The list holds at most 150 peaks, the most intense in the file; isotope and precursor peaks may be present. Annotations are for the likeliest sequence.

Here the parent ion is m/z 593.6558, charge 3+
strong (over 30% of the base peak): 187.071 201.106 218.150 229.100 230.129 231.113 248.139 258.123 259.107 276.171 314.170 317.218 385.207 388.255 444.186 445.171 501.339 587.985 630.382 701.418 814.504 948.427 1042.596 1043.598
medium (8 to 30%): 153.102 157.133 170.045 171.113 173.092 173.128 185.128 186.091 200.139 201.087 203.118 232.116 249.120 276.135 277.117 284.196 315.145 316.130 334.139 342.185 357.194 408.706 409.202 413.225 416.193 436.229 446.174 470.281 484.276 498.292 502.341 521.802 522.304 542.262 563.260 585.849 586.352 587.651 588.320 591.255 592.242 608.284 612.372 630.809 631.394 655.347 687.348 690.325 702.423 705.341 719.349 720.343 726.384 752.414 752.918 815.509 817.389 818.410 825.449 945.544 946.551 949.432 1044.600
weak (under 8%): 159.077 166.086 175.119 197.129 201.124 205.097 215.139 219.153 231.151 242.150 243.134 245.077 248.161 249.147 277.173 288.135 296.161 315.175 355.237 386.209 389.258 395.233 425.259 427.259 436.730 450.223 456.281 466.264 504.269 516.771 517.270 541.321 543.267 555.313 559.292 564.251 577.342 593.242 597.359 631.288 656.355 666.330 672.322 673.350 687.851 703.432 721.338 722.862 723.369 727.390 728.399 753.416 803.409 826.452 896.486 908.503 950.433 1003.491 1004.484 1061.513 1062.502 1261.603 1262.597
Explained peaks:
157.133  LA-CO internal
159.077  GE-CO internal
171.113  AV internal
173.092  AE-CO internal
185.128  LA internal
187.071  GE internal
200.139  y2-H2O
201.087  AE internal
201.106  PM-CO internal
201.124  y2-NH3
205.097  FG internal
215.139  EL-CO internal
218.150  y2
219.153  y2 iso1
229.100  PM internal
242.150  AVA internal
243.134  EL internal
248.139  a2
258.123  b2-H2O
259.107  b2-NH3
276.135  b2
276.171  FK internal
277.117  EF internal
277.173  FK internal iso1
284.196  LAV internal
296.161  LAE-H2O internal
314.170  LAE internal
315.145  b3-H2O
315.175  LAE internal iso1
316.130  b3-NH3
317.218  y3
334.139  FGE internal
342.185  PML internal
355.237  LAVA internal
357.194  KPM internal
385.207  AELA internal
386.209  AELA internal iso1
388.255  y4
389.258  y4 iso1
408.706  b7-H2O++
409.202  b7-NH3++
413.225  PMLA internal
444.186  b4-H2O
445.171  b4-NH3
446.174  b4-NH3 iso1
470.281  KPML internal
501.339  y5
502.341  y5 iso1
521.802  y10++
522.304  y10++ iso1
542.262  PMLAE internal
543.267  PMLAE internal iso1
585.849  y11++
586.352  y11++ iso1
587.651  precursor-H2O+++
587.985  precursor-NH3+++
588.320  precursor-NH3+++ iso1
591.255  b5-H2O
612.372  y6-H2O
630.382  y6
630.809  b11-H2O++
655.347  PMLAEL internal
656.355  PMLAEL internal iso1
687.348  b12-H2O++
687.851  b12-H2O++ iso1
701.418  y7
702.423  y7 iso1
703.432  y7 iso2
719.349  b6-H2O
722.862  b13-H2O++
723.369  b13-H2O++ iso1
752.414  y14++
752.918  y14++ iso1
753.416  y14++ iso2
814.504  y8
815.509  y8 iso1
817.389  b7-NH3
945.544  y9
946.551  y9 iso1
948.427  b8-NH3
949.432  b8-NH3 iso1
950.433  b8-NH3 iso2
1042.596  y10
1043.598  y10 iso1
1044.600  y10 iso2
1061.513  b9-NH3
1261.603  b11-NH3
1262.597  b11-NH3 iso1
Candidate peptides:
  QFGEFKPMLAELAVAK, probability 0.99
Modified residues: none | Elemental formula: C83H131N19O22S | Precursor mass error: +1.1 ppm | Explained intensity: 73% | Stretches of unproven order: Q1-F2, G3-F5, A15-K16

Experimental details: The study covers Alteromonas macleodii and Ruegeria pomeroyi DSS-3. Sample conditions: strain: DSS-3; material: cells; medium: acetate. Enzymatic digestion was performed using trypsin. MS used: Orbitrap Fusion.